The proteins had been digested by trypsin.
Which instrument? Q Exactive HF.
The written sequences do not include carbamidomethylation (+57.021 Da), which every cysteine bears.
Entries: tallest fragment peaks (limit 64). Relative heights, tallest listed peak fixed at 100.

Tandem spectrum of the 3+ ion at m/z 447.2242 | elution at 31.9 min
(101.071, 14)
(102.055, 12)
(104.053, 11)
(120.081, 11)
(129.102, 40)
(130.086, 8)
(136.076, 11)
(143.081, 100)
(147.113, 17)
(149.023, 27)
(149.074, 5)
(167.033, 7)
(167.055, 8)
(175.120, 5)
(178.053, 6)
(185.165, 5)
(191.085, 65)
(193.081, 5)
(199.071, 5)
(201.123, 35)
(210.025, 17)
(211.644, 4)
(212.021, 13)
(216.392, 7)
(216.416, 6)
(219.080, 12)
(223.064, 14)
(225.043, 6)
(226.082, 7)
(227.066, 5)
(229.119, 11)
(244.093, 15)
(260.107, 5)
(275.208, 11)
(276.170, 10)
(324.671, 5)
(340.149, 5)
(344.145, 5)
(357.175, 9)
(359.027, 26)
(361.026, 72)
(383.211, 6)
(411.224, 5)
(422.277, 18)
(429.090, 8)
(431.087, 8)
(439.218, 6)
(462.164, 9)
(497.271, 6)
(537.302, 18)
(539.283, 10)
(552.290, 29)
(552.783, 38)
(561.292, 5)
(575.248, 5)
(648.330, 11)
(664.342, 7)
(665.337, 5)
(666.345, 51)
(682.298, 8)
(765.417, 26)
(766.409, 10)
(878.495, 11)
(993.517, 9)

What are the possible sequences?
SMQDLVEDFKK (99%)

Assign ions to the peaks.
101.07: imm(Q), 102.06: imm(E), 104.05: imm(M), 120.08: imm(F), 129.10: y1-H2O, 130.09: y1-NH3, 147.11: y1, 191.09: a2, 211.64: y3^2, 219.08: b2, 275.21: y2, 324.67: y5-H2O^2, 344.15: VED internal, 357.18: QDL internal, 383.21: y6^2, 422.28: y3, 462.16: b4, 497.27: y8^2, 537.30: y4, 552.29: y9-H2O^2, 552.78: y9-NH3^2, 561.29: y9^2, 575.25: b5, 648.33: y5-H2O, 666.35: y5, 765.42: y6, 878.50: y7, 993.52: y8